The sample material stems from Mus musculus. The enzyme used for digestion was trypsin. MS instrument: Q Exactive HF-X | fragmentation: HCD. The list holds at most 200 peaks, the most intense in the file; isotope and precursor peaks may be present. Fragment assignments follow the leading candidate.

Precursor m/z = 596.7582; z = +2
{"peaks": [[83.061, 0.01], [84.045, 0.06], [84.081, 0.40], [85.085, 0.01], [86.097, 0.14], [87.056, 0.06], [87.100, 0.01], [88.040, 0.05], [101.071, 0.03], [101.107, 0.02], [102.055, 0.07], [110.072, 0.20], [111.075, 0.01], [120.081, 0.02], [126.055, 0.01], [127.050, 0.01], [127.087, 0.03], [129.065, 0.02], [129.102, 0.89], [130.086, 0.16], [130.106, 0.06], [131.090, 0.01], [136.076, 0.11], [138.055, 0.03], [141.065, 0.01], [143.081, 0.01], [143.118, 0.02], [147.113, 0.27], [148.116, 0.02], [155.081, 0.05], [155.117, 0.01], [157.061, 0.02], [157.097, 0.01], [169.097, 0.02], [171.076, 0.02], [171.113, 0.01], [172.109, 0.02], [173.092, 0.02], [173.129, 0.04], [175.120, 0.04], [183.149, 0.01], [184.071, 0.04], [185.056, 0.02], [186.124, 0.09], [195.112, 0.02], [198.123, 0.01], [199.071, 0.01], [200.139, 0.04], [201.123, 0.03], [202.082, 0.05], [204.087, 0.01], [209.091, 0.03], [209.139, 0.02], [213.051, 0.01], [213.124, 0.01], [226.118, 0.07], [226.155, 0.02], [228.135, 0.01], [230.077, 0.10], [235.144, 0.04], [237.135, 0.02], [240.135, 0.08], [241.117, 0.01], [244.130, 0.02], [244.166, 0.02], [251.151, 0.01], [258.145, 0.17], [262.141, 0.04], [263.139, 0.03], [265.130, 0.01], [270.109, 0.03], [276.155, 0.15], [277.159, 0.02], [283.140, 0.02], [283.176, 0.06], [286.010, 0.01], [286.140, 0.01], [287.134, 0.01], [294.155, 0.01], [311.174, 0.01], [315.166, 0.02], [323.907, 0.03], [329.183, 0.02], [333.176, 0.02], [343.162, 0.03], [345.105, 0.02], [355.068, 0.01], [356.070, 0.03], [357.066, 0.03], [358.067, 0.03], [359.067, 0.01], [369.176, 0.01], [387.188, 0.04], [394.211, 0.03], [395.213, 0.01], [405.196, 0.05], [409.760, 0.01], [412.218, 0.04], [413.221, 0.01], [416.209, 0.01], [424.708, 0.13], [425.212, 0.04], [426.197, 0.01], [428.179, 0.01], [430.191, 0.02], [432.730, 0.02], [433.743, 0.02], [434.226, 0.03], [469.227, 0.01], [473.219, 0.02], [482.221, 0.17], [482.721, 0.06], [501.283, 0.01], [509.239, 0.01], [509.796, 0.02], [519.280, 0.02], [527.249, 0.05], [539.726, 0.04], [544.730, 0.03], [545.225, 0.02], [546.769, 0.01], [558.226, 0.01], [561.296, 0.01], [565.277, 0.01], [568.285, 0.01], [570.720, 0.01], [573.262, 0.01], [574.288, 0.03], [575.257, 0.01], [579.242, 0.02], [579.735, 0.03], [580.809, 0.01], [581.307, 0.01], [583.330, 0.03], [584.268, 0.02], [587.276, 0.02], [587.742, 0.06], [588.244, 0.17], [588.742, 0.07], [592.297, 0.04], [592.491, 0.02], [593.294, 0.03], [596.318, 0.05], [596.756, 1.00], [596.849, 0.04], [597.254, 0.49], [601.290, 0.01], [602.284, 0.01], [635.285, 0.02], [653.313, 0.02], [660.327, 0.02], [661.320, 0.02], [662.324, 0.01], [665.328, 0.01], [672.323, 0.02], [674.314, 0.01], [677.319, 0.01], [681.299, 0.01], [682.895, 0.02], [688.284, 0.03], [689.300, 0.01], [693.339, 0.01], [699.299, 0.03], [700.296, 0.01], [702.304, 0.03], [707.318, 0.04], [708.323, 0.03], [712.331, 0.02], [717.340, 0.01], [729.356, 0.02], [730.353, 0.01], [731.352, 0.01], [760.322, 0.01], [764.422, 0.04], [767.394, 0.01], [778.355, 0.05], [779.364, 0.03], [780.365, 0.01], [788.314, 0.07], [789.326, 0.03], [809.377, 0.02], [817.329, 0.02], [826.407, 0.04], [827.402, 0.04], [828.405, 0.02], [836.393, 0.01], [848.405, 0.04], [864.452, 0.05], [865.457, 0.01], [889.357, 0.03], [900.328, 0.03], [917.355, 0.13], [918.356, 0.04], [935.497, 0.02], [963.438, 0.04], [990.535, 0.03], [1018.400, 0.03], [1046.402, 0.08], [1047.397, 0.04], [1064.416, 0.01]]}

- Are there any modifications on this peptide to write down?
  None to report.

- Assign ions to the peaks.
  * 147.11 = y1 +K
* 276.16 = y2 +E
* 405.20 = y3 +E
* 635.29 = y5 +TE
* 848.41 = y7 +GR
* 424.71 = y7++
* 963.44 = y8 +D
* 482.22 = y8++
* 539.73 = y9++ +D
* 230.08 = b2 +ND
* 345.11 = b3 +D
* 558.23 = b5 +GR
* 788.31 = b7 +TE
* 917.36 = b8 +E
* 1046.40 = b9 +E
* 129.10 = y1-H2O
* 130.09 = y1-NH3
* 258.15 = y2-H2O
* 387.19 = y3-H2O
* 473.22 = y8-H2O++
* 213.05 = b2-NH3
* 900.33 = b8-NH3
* 87.06 = a1
* 202.08 = a2
* 760.32 = a7
* 889.36 = a8
* 1018.40 = a9
* 587.74 = prec-H2O++
* 588.24 = prec-NH3++
* 596.76 = prec++
* 84.05 = imm E-H2O
* 84.08 = imm K-NH3
* 88.04 = imm D
* 101.11 = imm K
* 102.06 = imm E
* 85.09 = imm K-NH3 isotope
* 130.11 = y1-H2O isotope
* 131.09 = y1-NH3 isotope
* 148.12 = y1 isotope
* 277.16 = y2 isotope
* 425.21 = y7++ isotope
* 482.72 = y8++ isotope
* 588.74 = prec-NH3++ isotope
* 597.25 = prec++ isotope
* 918.36 = b8 isotope
* 1047.40 = b9 isotope

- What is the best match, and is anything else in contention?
  NDDGRTEEEK - almost certain, 99%

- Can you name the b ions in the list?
  b2, b3, b5, b7, b8 and b9.